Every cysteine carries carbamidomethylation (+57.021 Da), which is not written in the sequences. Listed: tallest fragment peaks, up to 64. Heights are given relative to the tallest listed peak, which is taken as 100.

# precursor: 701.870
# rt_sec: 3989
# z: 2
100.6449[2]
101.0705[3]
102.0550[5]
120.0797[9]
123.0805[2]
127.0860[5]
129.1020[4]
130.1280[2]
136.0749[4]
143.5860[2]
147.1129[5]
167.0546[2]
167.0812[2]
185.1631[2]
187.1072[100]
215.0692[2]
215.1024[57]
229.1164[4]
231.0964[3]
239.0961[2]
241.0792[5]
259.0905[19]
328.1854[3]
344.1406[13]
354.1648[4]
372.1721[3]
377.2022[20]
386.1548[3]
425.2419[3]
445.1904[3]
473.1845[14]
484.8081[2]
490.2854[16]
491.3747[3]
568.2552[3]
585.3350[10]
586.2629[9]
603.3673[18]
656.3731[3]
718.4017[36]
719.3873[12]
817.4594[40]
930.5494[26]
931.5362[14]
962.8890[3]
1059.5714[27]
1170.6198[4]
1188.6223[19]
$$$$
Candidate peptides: {"DVQ[Deamidated]ELVDLLTEK": "99%"}
Formula: C61H103N13O24
Explained intensity: 83%
Organism: Bacillus subtilis
Neutral mass: 1401.725 Da
Order not shown by the fragments: D1-V2, T10-E11
What each peak is:
  102.06 imm. E
  129.10 y1-H2O
  147.11 y1
  187.11 a2
  215.10 b2
  229.12 internal VQ[Deamidated]
  231.10 internal TE
  241.08 internal Q[Deamidated]E-H2O
  259.09 internal Q[Deamidated]E
  328.19 internal LVD
  344.14 b3
  354.16 internal Q[Deamidated]EL-H2O
  372.17 internal Q[Deamidated]EL
  377.20 y3
  445.19 a4
  473.18 b4
  490.29 y4
  568.26 b5-H2O
  586.26 b5
  603.37 y5
  718.40 y6
  817.46 y7
  930.55 y8
  1059.57 y9
  1170.62 y10-H2O
  1188.62 y10

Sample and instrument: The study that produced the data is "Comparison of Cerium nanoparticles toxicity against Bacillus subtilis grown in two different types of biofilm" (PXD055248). The specimen is from Bacillus subtilis. Proteins were cut into peptides with trypsin. The measurements were made on Q Exactive.